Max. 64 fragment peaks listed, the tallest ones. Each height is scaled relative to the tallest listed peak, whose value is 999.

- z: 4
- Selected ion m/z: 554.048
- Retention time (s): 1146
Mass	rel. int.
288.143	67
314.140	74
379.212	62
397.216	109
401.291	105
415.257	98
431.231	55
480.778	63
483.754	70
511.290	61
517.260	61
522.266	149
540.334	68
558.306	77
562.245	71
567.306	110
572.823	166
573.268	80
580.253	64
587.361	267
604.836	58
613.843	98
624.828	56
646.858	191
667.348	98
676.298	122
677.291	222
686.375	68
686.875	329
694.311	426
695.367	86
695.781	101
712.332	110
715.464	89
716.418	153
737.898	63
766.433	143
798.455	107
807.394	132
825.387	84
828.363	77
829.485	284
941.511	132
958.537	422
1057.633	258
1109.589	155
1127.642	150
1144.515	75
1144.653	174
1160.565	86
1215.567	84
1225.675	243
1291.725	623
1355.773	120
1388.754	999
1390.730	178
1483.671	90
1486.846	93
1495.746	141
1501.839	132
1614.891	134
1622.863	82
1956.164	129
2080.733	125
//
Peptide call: EEGPGKNLPFSVENKWRLL - high
Modified residues: none
Elemental formula: C101H157N27O29
Intensity explained: 46%
Backbone bonds with an ion: 10 of 18
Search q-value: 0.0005
Protein's organism: Mus musculus
Order not fixed by the main ion series: E1-N7, R17-L19
Fragment matches:
401.291,y3
415.257,y6²⁺
431.231,int(PFSV)
572.823,y9²⁺
587.361,y4
686.375,y11-NH3²⁺
694.311,b7-H2O
712.332,b7
715.464,y5
807.394,b8-H2O
941.511,y7-NH3
958.537,y7
1057.633,y8
1127.642,y9-NH3
1144.653,y9
1291.725,y10
1388.754,y11
1501.839,y12

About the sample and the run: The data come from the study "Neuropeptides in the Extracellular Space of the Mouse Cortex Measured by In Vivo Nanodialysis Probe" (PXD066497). Material from Mus musculus was analysed. No digest: the peptides were measured without adding a protease. Acquisition instrument: timsTOF Pro.